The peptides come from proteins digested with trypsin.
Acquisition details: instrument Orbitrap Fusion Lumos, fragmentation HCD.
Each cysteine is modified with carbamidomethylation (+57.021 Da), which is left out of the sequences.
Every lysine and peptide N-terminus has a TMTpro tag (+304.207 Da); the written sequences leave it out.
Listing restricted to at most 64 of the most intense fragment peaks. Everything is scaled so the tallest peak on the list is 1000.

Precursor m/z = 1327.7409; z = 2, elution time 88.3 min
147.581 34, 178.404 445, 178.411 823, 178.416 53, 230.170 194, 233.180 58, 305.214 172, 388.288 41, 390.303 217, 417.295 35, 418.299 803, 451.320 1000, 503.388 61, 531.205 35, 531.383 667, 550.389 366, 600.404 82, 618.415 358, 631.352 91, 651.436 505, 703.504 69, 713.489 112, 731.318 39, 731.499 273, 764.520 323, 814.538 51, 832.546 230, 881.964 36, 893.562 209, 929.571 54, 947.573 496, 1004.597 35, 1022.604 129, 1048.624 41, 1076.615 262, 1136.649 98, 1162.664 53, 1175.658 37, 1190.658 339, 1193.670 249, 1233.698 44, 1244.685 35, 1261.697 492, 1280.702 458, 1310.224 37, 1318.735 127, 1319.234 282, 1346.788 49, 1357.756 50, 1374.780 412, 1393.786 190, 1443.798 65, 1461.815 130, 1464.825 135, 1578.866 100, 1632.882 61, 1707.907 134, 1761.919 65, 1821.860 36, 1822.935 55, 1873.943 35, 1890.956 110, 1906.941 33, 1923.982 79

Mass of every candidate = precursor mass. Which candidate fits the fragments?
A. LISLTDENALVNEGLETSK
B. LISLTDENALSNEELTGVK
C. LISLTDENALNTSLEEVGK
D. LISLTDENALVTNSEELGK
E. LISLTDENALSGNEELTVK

LISLTDENALSGNEELTVK (E). Matched b and y ions: 18 for A, 21 for B, 18 for C, 18 for D and 29 for E.

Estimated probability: 0.99
Fragment matches:
451.320	y1
418.299	b1
531.383	b2
651.436	y3
947.573	b6
1261.697	b9
1280.702	y9
1374.780	b10
550.389	y2
618.415	b3
1190.658	b8
764.520	y4
1319.234	parent-NH3^2
731.499	b4
1076.615	b7
1193.670	y8
832.546	b5
390.303	a1
893.562	y5
1393.786	y10
305.214	cleaved tag
1464.825	y11
1707.907	y13
1461.815	b11
1022.604	y6
1318.735	parent-H2O^2
713.489	b4-H2O
1890.956	b15
1578.866	y12
1136.649	y7
600.404	b3-H2O
1923.982	y15
703.504	a4
1761.919	b14
1443.798	b11-H2O
503.388	a2
1632.882	b13
1822.935	y14
929.571	b6-H2O
1162.664	a8
814.538	b5-H2O
1357.756	b10-NH3
1346.788	a10
1233.698	a9
1048.624	a7
1175.658	y8-H2O
1004.597	y6-H2O
1873.943	b15-NH3
1906.941	y15-NH3